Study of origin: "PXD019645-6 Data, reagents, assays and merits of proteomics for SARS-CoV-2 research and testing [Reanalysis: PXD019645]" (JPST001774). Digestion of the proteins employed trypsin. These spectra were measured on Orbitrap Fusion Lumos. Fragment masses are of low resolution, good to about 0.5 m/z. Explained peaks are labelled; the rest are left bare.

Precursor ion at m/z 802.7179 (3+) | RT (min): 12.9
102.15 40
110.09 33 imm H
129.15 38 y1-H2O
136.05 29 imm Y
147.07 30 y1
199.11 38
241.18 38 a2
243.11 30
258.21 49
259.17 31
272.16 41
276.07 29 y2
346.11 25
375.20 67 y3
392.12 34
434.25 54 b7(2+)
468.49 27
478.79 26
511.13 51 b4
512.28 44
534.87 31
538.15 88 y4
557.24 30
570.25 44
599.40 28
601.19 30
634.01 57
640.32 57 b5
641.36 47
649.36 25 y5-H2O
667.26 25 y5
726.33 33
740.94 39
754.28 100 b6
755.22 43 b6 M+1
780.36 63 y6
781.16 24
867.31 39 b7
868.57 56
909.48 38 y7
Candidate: HMELENISSEEVVELEYVEK
Confidence: very strong, 99%
PTMs: none
Molecular formula: C104H164N24O39S
Monoisotopic mass: 2405.1308 Da
Precursor mass error: +0.4 ppm
Share of listed intensity explained: 51%
Cleavages seen: 11 of 19
Neutral mass: 2405.132 Da